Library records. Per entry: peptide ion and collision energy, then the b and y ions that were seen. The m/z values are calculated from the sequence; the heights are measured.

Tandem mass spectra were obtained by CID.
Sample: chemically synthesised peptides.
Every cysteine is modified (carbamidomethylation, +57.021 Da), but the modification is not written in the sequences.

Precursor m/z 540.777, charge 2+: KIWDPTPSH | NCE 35
156.077 83 y1
242.186 146 b2
243.109 62 y2
269.635 104 y5++
272.150 21 b4++
327.148 42 y6++
340.162 999 y3
428.266 250 b3
441.209 83 y4
463.243 104 b8++
476.730 83 y8++
653.289 375 y6
741.393 416 b6
838.446 42 b7
839.368 895 y7
925.478 312 b8
952.452 541 y8

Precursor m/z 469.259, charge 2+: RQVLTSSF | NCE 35
166.086 490 y1
253.118 340 y2
285.167 50 b2
299.687 30 b5++
340.150 400 y3
384.235 180 b3
386.719 130 b7++
441.198 410 y4
497.319 549 b4
554.282 140 y5
598.367 709 b5
653.350 50 y6
685.399 440 b6
772.431 999 b7

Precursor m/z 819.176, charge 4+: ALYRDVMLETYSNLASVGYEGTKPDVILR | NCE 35
420.769 10 y7++
481.760 20 b8++
499.803 20 y9++
500.355 30 y4
546.281 40 b9++
573.321 10 y16+++
596.805 70 b10++
611.335 20 y17+++
615.382 20 y5
619.320 20 b5
640.346 30 y18+++
645.856 80 y11++
674.367 380 y12++
678.337 40 b11++
694.700 40 y19+++
712.435 140 y6
718.388 50 b6
721.853 50 b12++
723.901 140 y13++
728.383 70 y20+++
767.417 430 y14++
771.397 70 y21+++
778.874 20 b13++
802.936 999 y15++
809.092 30 y22+++
835.416 260 b14++
840.530 20 y7
849.429 120 b7
852.772 10 y23+++
854.756 40 b23+++
859.478 200 y16++
870.935 50 b15++
885.795 20 y24+++
887.107 30 b24+++
914.451 50 b16++
916.499 330 y17++
924.137 20 y25+++
925.450 20 b25+++
941.578 30 y8
958.472 30 b26+++
960.015 629 y18++
962.513 160 b8
963.985 80 b17++
976.171 10 y26+++
992.496 60 b18++
998.599 30 y9
1030.525 50 y27+++
1033.862 60 b28+++
1041.547 200 y19++
1068.220 20 y28+++
1074.027 20 b19++
1091.555 130 b9
1127.642 20 y10
1138.549 20 b20++
1156.592 70 y21++
1167.060 20 b21++
1192.603 40 b10
1217.583 20 b22++
1281.631 10 b23++
1355.666 10 b11

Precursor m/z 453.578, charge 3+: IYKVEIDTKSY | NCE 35
182.081 60 y1
249.632 180 y4++
269.113 40 y2
277.155 70 b2
307.145 20 y5++
317.184 20 b5++
363.687 60 y6++
373.726 80 b6++
397.208 50 y3
405.250 20 b3
431.239 100 b7++
498.256 150 y4
504.318 10 b4
541.790 939 y9++
545.811 20 b9++
589.327 80 b10++
613.283 200 y5
623.322 999 y10++
633.361 100 b5
726.367 80 y6
746.445 20 b6
855.409 20 y7
954.478 40 y8

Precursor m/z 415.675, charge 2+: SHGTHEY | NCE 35
182.081 90 y1
225.098 569 b2
260.617 120 b5++
275.119 20 y4++
282.120 40 b3
311.124 240 y2
325.138 999 b6++
372.159 220 y6++
383.167 70 b4
448.183 40 y3
520.226 390 b5
549.230 50 y4
606.252 759 y5
649.269 110 b6

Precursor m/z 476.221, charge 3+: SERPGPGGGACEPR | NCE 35
175.119 50 y1
187.095 10 b3++
217.082 80 b2
272.172 270 y2
281.126 230 y4++
312.659 80 b6++
316.645 110 y5++
341.169 110 b7++
345.155 110 y6++
369.680 160 b8++
373.183 430 b3
398.191 250 b9++
401.214 200 y3
402.177 50 y8++
433.709 999 b10++
450.703 140 y9++
470.236 420 b4
513.725 220 b11++
527.257 500 b5
561.245 819 y4
578.246 200 b12++
605.791 729 y12++
626.772 170 b13++
632.282 120 y5
670.312 60 y13++
681.331 140 b7
689.304 90 y6
738.353 100 b8
746.325 60 y7
795.374 70 b9
803.346 70 y8
866.411 90 b10

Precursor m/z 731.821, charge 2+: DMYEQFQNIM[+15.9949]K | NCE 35
247.075 90 b2
294.148 240 y2
407.232 170 y3
410.138 200 b3
462.734 40 y7++
521.275 899 y4
527.255 30 y8++
539.181 270 b4
608.787 999 y9++
649.334 609 y5
667.239 300 b5
674.307 50 y10++
796.402 879 y6
814.308 460 b6
924.461 729 y7
942.366 420 b7
1053.503 559 y8
1056.409 140 b8
1169.493 330 b9
1216.567 150 y9
1316.529 260 b10

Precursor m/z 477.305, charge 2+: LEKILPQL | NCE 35
243.134 739 b2
260.160 60 y2
347.729 20 b6++
356.242 320 y6++
357.213 689 y3
371.229 20 b3
411.758 749 b7++
420.763 470 y7++
470.297 210 y4
484.313 90 b4
583.381 10 y5
597.397 500 b5
694.450 80 b6
711.476 999 y6
822.508 90 b7
840.519 150 y7

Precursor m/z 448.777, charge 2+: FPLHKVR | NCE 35
175.119 60 y1
245.128 120 b2
270.174 160 y4++
274.187 90 y2
326.716 260 y5++
358.213 60 b3
375.243 999 y6++
402.282 220 y3
495.271 80 b4
539.341 579 y4
623.366 40 b5
652.425 380 y5
722.435 40 b6
749.478 60 y6

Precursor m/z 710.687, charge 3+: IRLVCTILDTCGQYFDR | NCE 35
270.192 20 b2
290.146 150 y2
364.672 30 y5++
372.215 50 b6++
383.277 20 b3
393.182 40 y6++
428.757 220 b7++
437.214 430 y3
473.198 170 y7++
482.345 100 b4
485.299 230 b8++
523.722 300 y8++
542.813 190 b9++
581.235 210 y9++
593.337 699 b10++
600.278 529 y4
637.777 320 y10++
642.376 90 b5
673.352 519 b11++
694.319 110 y11++
701.863 250 b12++
728.336 180 y5
743.423 220 b6
744.843 80 y12++
765.892 500 b13++
785.358 999 y6
824.858 60 y13++
847.424 480 b14++
856.507 539 b7
920.958 360 b15++
930.935 10 y15++
945.388 470 y7
969.591 390 b8
978.471 320 b16++
1008.985 10 y16++
1046.436 190 y8
1084.618 170 b9
1161.463 390 y9
1185.666 90 b10
1274.547 250 y10

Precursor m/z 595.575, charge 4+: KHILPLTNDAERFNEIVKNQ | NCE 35
195.111 10 y3++
234.827 20 b6+++
244.645 60 y4++
246.668 20 b4++
261.119 60 y2
266.161 40 b2
295.195 90 b5++
301.187 60 y5++
344.866 10 b9+++
351.737 130 b6++
379.245 240 b3
383.212 20 y9+++
389.214 210 y3
402.261 400 b7++
411.559 20 b11+++
422.730 40 y7++
426.226 20 y10+++
459.282 190 b8++
463.593 30 b12+++
488.283 999 y4
492.329 430 b4
496.264 70 y8++
512.616 60 b13+++
516.795 609 b9++
526.262 230 y13+++
550.630 190 b14+++
552.314 400 b10++
559.945 360 y14+++
574.315 150 y9++
589.382 60 b5
601.367 140 y5
616.835 90 b11++
629.990 969 y16+++
631.339 200 b16+++
638.836 549 y10++
664.362 30 b17+++
667.685 170 y17+++
674.354 799 y11++
694.886 40 b12++
702.466 330 b6
705.380 40 y18+++
707.060 60 b18+++
730.409 110 y6
731.868 689 y12++
745.074 709 b19+++
751.066 170 y19+++
768.420 90 b13++
788.889 919 y13++
803.514 200 b7
825.442 160 b14++
839.413 380 y14++
844.452 10 y7
889.963 909 b15++
895.955 40 y15++
917.557 30 b8
944.482 50 y16++
946.505 150 b16++
991.521 20 y8
996.039 20 b17++
1060.087 20 b18++

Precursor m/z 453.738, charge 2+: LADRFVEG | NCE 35
185.128 70 b2
205.082 130 y2
228.632 40 b4++
300.155 20 b3
304.150 20 y3
351.700 90 b6++
397.196 20 y7++
416.222 999 b7++
603.325 50 b5
607.320 20 y5
702.393 669 b6
722.347 210 y6
793.384 50 y7
831.436 10 b7

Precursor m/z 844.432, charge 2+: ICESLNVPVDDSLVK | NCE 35
274.122 20 b2
359.265 10 y3
403.165 20 b3
446.297 20 y4
490.197 30 b4
543.295 10 y10++
561.324 40 y5
603.281 30 b5
676.351 30 y6
707.875 50 y13++
717.324 50 b6
775.420 10 y7
787.890 50 y14++
816.392 440 b7
872.472 999 y8
971.541 160 y9
1012.513 30 b9
1085.584 280 y10
1127.540 20 b10
1198.668 60 y11
1242.567 20 b11
1285.700 70 y12
1414.742 80 y13
1442.683 10 b13
1541.752 30 b14